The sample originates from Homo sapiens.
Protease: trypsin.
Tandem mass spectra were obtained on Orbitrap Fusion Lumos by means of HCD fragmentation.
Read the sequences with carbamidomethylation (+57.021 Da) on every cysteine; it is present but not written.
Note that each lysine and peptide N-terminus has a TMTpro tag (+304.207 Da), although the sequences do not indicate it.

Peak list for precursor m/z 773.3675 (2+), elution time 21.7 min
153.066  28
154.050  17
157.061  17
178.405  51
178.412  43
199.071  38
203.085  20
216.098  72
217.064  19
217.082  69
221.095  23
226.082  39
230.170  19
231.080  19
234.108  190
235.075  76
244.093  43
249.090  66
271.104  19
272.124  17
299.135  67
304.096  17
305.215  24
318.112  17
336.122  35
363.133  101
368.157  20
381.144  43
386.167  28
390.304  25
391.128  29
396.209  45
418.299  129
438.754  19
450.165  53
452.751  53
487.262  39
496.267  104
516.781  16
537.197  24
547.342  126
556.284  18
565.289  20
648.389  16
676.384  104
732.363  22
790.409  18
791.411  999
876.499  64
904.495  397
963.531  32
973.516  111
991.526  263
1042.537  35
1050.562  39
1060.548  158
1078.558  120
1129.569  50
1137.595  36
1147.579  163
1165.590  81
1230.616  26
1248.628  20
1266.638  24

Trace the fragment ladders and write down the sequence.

The precursor has m/z 773.3675 and charge 2+, which gives a neutral mass of 1544.720 Da.

The b series goes from the N-terminus, and its starting value is a proton (1.007):
b1 418.299: +417.292 = L/I with the terminal +304.21
b2 547.342: +129.043 = E
b3 676.384: +129.042 = E
b4 791.411: +115.027 = D
b5 904.495: +113.084 = L/I
b6 991.526: +87.031 = S
b7 1078.558: +87.032 = S
b8 1165.590: +87.032 = S
Going from the last b ion to the whole peptide (MH+ minus water): 362.13 = a gap, left open

Combined: LEEDLSSS[362.13]. These steps give only the mass of each gap. L = Leu or Ile.

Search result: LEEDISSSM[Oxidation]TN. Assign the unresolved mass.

362.13 Da is M[Oxidation]TN, whose residues add up to 362.126.
Whole peptide: calculated 1544.720 Da, measured 1544.720.

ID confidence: near certain, 99%
Labelled peaks: 216.10 y_2-H2O, 217.06 int. SM[Oxidation]-H2O, 217.08 y_2-NH3, 221.10 int. M[Oxidation]T-CO, 231.08 int. M[Oxidation]T-H2O, 234.11 y_2, 235.08 int. SM[Oxidation], 249.09 int. M[Oxidation]T, 305.22 intact tag, 318.11 int. SM[Oxidation]T-H2O, 336.12 int. SM[Oxidation]T, 363.13 y_3-H2O, 381.14 y_3, 390.30 a_1, 418.30 b_1, 450.17 y_4-H2O, 537.20 y_5-H2O, 547.34 b_2, 648.39 a_3, 676.38 b_3, 791.41 b_4, 876.50 a_5, 904.50 b_5, 963.53 a_6, 973.52 b_6-H2O, 991.53 b_6, 1050.56 a_7, 1060.55 b_7-H2O, 1078.56 b_7, 1137.60 a_8, 1147.58 b_8-H2O, 1165.59 b_8, 1248.63 b_9-CH4SO